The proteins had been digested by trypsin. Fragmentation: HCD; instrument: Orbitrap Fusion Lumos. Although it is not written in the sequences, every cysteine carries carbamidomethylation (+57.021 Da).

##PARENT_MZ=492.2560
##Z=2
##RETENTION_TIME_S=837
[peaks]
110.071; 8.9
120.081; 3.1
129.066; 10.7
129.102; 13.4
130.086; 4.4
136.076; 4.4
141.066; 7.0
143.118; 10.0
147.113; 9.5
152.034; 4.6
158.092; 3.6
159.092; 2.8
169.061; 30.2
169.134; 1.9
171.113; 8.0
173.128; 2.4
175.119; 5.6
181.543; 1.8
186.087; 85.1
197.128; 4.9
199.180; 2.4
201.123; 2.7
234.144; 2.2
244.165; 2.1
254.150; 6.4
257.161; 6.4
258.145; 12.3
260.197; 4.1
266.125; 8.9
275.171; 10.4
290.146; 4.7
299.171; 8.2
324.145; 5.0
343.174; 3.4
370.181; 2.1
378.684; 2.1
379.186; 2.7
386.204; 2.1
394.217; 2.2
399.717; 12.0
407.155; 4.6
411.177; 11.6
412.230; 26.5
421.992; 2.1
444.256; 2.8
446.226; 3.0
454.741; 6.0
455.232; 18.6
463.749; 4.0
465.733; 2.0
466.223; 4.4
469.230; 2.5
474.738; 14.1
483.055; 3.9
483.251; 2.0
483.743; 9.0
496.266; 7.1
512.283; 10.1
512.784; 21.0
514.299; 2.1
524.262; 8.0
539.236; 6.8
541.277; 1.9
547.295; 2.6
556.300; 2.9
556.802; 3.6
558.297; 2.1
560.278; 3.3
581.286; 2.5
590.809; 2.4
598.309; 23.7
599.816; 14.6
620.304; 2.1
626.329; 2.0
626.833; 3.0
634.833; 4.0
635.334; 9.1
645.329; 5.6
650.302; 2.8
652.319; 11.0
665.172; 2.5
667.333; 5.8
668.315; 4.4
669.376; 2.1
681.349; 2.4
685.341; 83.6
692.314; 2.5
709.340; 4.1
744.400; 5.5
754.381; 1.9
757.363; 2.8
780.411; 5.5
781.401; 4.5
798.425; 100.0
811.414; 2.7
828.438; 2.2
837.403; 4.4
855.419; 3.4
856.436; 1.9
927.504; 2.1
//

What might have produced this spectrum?
GQLSWHQK
Estimated probability: 0.99

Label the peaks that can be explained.
imm(H)	110.071
y1-H2O	129.102
y1-NH3	130.086
y1	147.113
a2	158.092
imm(W)	159.092
b2-NH3	169.061
int LS-CO	173.128
b2	186.087
int LS	201.123
y2-H2O	257.161
y2-NH3	258.145
int HQ	266.125
y2	275.171
b3	299.171
int WH	324.145
y5(2+)	343.174
b4	386.204
y3-H2O	394.217
y6(2+)	399.717
int SWH	411.177
y3	412.230
y7-H2O(2+)	454.741
y7-NH3(2+)	455.232
y7(2+)	463.749
p-H2O(2+)	483.251
p-NH3(2+)	483.743
int LSWH	524.262
int SWHQ	539.236
y4-NH3	581.286
y4	598.309
y5-H2O	667.333
y5-NH3	668.315
a6	681.349
y5	685.341
b6-NH3	692.314
b6	709.340
y6-H2O	780.411
y6-NH3	781.401
y6	798.425
b7	837.403

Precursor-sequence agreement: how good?
Calculated m/z 492.2565 implies an error of -1.0 ppm.